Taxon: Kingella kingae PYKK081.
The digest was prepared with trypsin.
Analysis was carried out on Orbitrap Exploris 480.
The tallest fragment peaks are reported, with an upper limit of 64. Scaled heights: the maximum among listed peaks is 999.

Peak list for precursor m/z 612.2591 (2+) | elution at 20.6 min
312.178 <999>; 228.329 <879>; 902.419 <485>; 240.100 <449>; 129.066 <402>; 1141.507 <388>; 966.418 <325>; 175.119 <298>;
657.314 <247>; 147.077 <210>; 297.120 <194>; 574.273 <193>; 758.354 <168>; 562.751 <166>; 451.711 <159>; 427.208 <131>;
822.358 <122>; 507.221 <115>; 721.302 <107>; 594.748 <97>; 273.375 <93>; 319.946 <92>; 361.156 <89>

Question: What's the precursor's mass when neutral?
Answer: It is 1222.504 Da, since (m/z − 1.00728) × 2 gives that value.

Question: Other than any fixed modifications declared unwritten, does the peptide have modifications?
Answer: Yep: oxidation on M6.

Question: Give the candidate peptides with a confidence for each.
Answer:
* EQGSTM[Oxidation]FDHR, 99%

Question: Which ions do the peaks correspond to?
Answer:
- 175.119: y1
- 240.100: b2-H2O
- 297.120: b3-H2O
- 312.178: y2
- 361.156: y5²⁺
- 427.208: y3
- 574.273: y4
- 657.314: y5-CH4SO
- 721.302: y5
- 822.358: y6
- 902.419: y8-CH4SO
- 966.418: y8

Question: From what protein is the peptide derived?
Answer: Lipoprotein (NCTC10529_00049, A0AAX2J0Y0), residues 80 to 89.

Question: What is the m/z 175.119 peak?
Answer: m/z: 175.119 | Ion: y1 | Description: the last residue (R), charge 1+